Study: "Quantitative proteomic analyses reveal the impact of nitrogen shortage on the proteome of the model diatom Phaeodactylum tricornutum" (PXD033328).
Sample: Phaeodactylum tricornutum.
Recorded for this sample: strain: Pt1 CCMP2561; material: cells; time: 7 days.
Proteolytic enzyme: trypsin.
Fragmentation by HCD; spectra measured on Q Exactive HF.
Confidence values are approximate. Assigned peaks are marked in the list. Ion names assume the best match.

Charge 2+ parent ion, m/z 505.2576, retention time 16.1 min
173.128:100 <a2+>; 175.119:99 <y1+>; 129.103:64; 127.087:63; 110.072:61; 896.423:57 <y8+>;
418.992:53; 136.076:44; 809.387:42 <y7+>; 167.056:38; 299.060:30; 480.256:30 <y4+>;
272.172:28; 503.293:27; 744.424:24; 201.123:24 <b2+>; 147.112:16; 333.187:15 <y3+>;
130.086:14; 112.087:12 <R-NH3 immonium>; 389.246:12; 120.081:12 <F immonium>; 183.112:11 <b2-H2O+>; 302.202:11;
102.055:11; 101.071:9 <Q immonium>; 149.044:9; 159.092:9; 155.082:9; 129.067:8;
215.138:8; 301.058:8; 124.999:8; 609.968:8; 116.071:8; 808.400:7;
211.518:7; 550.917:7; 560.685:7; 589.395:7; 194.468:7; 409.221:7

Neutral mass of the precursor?
1008.501 Da, where the mass equals 2 times (m/z − 1.00728).

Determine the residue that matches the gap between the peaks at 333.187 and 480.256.
Gap: 147.069 | Match: phenylalanine (F) | Residue mass: 147.068

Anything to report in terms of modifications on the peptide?
Nope.

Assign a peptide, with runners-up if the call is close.
ISSNQFASR (confidence 0.98)